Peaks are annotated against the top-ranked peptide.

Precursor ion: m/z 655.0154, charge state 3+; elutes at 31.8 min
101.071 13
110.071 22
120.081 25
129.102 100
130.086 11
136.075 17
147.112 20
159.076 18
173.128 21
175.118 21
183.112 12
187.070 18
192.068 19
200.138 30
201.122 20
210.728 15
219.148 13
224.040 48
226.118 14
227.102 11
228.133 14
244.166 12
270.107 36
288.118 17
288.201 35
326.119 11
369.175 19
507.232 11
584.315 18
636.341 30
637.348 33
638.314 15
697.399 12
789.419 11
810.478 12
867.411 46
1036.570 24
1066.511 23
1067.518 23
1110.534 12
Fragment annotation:
101.07,immonium Q
110.07,immonium H
129.10,y1-H2O
130.09,y1-NH3
147.11,y1
159.08,a2
187.07,b2
270.11,b3-H2O
288.12,b3
369.18,b4-H2O
584.32,y5
697.40,y6
810.48,y7
1036.57,y9
Putative peptide: DATVIQQGNPELIAQHTK [fairly high, 90%]
Backbone bonds with an ion: 7 of 17; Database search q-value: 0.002; Measured neutral mass: 1962.024 Da

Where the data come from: Peptides were produced with trypsin as the protease. Instrument = Q Exactive HF.